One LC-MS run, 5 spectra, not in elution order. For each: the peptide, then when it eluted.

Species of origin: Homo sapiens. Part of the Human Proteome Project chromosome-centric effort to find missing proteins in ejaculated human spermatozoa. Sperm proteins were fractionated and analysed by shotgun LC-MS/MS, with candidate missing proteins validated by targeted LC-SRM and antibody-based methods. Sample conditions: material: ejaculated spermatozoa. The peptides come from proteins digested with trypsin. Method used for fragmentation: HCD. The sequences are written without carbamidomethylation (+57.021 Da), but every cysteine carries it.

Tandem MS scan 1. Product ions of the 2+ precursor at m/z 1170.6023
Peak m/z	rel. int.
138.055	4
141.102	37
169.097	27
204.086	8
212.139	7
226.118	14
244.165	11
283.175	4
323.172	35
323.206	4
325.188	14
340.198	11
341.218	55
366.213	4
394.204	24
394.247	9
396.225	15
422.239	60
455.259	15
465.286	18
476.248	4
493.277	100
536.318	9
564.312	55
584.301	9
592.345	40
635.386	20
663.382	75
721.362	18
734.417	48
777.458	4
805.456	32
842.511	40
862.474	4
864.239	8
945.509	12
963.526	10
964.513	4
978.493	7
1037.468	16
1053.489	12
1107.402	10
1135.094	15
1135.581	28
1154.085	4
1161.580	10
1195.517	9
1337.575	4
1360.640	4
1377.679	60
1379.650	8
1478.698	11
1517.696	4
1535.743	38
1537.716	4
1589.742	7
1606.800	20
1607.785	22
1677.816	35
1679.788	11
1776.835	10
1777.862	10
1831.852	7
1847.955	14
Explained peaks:
| m/z | ion |
|---|---|
| 141.102 | a(2) |
| 169.097 | b(2) |
| 226.118 | PQ internal |
| 244.165 | y(2) |
| 323.172 | PPQ internal |
| 323.206 | y(3)-H2O |
| 325.188 | PQV internal |
| 341.218 | y(3) |
| 366.213 | a(4) |
| 394.204 | b(4) |
| 396.225 | PQVA internal |
| 422.239 | PPQV internal |
| 455.259 | y(4) |
| 476.248 | b(5)-NH3 |
| 493.277 | b(5) |
| 536.318 | a(6) |
| 564.312 | b(6) |
| 584.301 | y(5) |
| 592.345 | PPQVAV internal |
| 635.386 | a(7) |
| 663.382 | b(7) |
| 721.362 | y(6) |
| 734.417 | b(8) |
| 777.458 | a(9) |
| 805.456 | b(9) |
| 862.474 | b(10) |
| 945.509 | b(11)-H2O |
| 963.526 | b(11) |
| 978.493 | y(9) |
| 1135.094 | y(23) 2+ |
| 1161.580 | parent-H2O 2+ |
| 1360.640 | y(13)-NH3 |
| 1377.679 | y(13) |
| 1535.743 | y(15) |
| 1589.742 | y(16)-NH3 |
| 1606.800 | y(16) |
| 1677.816 | y(17) |
Rank 1: APPQVAVAAGTPNTSGSIHENPPK (confidence 99%)
RT: 62.0 min

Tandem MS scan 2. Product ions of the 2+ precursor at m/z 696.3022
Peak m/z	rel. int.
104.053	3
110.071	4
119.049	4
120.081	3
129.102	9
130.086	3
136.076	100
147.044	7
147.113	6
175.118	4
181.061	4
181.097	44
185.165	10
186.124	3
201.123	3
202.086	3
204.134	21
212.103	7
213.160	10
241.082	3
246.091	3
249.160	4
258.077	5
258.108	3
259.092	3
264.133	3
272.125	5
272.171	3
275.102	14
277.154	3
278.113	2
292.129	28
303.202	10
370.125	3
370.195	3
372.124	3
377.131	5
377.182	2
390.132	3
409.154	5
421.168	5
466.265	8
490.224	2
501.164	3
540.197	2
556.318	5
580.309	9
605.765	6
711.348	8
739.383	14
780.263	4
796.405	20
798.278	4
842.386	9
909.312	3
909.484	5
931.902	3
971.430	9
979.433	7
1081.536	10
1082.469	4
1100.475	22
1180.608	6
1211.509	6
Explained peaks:
| m/z | ion |
|---|---|
| 104.053 | imm(M) |
| 129.102 | y(1)-H2O |
| 130.086 | y(1)-NH3 |
| 136.076 | imm(Y) |
| 147.113 | y(1) |
| 186.124 | y(2)-H2O |
| 204.134 | y(2) |
| 241.082 | EE-H2O internal |
| 246.091 | MN internal |
| 258.108 | QE internal |
| 259.092 | EE internal |
| 264.133 | a(2) |
| 275.102 | b(2)-NH3 |
| 278.113 | NY internal |
| 292.129 | b(2) |
| 303.202 | y(3) |
| 372.124 | EEM-H2O internal |
| 377.131 | MMN internal |
| 377.182 | NYV internal |
| 390.132 | EEM internal |
| 409.154 | MNY internal |
| 421.168 | b(3) |
| 466.265 | y(4) |
| 540.197 | MMNY internal |
| 580.309 | y(5) |
| 605.765 | y(10)-H2O 2+ |
| 711.348 | y(6) |
| 842.386 | y(7) |
| 909.312 | b(7)-NH3 |
| 971.430 | y(8) |
| 1082.469 | y(9)-H2O |
| 1100.475 | y(9) |
| 1211.509 | y(10)-NH3 |
Rank 1: YQEEMMNYVGK (confidence 99%)
Further peaks fit a co-eluting peptide: LVVGDLGPGGQQPR [z=2] - y(1) 175.118, b(2) 213.160, y(2) 272.171, y(7) 739.383, y(8) 796.405, y(9) 909.484, y(11) 1081.536, y(12) 1180.608
RT: 73.3 min

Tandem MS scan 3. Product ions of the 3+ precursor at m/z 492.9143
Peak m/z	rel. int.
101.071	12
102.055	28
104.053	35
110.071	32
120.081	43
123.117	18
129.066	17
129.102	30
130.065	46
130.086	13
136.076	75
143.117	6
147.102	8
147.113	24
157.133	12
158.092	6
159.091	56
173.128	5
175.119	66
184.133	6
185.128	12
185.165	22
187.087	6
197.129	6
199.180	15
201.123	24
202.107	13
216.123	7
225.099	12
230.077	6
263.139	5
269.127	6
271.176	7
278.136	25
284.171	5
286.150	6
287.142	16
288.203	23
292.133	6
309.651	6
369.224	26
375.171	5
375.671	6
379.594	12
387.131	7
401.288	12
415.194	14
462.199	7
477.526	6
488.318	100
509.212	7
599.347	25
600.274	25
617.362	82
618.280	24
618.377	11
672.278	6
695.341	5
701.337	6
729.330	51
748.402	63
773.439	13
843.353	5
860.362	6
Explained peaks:
| m/z | ion |
|---|---|
| 101.071 | imm(Q) |
| 102.055 | a(1) |
| 104.053 | imm(M) |
| 158.092 | y(1)-NH3 |
| 159.091 | imm(W) |
| 173.128 | SL-CO internal |
| 175.119 | y(1) |
| 201.123 | SL internal |
| 269.127 | b(2)-NH3 |
| 271.176 | y(2)-NH3 |
| 286.150 | b(2) |
| 288.203 | y(2) |
| 292.133 | b(4)-H2O 2+ |
| 401.288 | y(3) |
| 415.194 | b(3) |
| 488.318 | y(4) |
| 599.347 | y(5)-H2O |
| 617.362 | y(5) |
| 701.337 | a(5) |
| 729.330 | b(5) |
| 748.402 | y(6) |
| 843.353 | b(6)-NH3 |
| 860.362 | b(6) |
Rank 1: EREWQMESLIR (confidence 99%)
RT: 90.5 min

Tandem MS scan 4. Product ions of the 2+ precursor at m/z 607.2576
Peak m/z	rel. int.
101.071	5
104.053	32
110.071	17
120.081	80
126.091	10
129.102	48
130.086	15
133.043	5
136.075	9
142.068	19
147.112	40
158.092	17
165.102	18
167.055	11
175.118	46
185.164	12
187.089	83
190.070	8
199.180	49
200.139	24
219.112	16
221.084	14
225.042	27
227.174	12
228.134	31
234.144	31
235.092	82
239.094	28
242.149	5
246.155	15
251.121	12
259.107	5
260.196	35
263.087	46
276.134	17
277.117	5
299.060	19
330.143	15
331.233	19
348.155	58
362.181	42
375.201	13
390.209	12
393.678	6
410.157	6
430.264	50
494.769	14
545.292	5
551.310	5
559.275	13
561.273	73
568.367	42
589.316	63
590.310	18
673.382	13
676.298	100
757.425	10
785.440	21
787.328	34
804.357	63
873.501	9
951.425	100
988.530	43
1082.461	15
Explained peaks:
| m/z | ion |
|---|---|
| 101.071 | imm(Q) |
| 104.053 | imm(M) |
| 120.081 | imm(F) |
| 158.092 | y(1)-NH3 |
| 175.118 | y(1) |
| 235.092 | a(2) |
| 263.087 | b(2) |
| 276.134 | FQ internal |
| 330.143 | y(7)-NH3 2+ |
| 390.209 | y(4) |
| 393.678 | y(8)-H2O 2+ |
| 410.157 | b(3) |
| 561.273 | y(6) |
| 676.298 | y(7) |
| 787.328 | y(8)-NH3 |
| 804.357 | y(8) |
| 951.425 | y(9) |
| 1082.461 | y(10) |
Rank 1: MMFQDGNGGTR (confidence 99%)
RT: 53.7 min

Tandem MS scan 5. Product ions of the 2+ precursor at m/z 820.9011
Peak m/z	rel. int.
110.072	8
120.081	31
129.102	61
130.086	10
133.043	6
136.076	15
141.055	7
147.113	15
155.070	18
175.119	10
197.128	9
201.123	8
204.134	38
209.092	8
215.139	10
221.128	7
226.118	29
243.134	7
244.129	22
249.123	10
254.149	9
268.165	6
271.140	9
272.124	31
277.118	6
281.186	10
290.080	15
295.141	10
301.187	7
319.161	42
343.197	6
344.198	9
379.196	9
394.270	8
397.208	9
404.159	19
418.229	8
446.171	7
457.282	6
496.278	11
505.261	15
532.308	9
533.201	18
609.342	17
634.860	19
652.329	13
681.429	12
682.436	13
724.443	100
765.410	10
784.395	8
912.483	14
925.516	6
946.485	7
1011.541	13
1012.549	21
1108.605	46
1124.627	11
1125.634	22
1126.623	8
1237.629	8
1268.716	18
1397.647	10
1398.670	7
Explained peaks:
| m/z | ion |
|---|---|
| 120.081 | imm(F) |
| 129.102 | y(1)-H2O |
| 130.086 | y(1)-NH3 |
| 133.043 | imm(C(cam)) |
| 147.113 | y(1) |
| 204.134 | y(2) |
| 226.118 | b(2)-H2O |
| 244.129 | b(2) |
| 272.124 | VN(deam)G internal |
| 319.161 | y(3) |
| 344.198 | PVF internal |
| 404.159 | b(3) |
| 418.229 | y(4) |
| 457.282 | PVFL internal |
| 505.261 | y(5) |
| 533.201 | b(4) |
| 652.329 | y(6) |
| 765.410 | y(7) |
| 912.483 | y(8) |
| 1011.541 | y(9) |
| 1108.605 | y(10) |
Rank 1: DKCEPVFLFSVN(deam)GK (confidence 99%)
RT: 98.1 min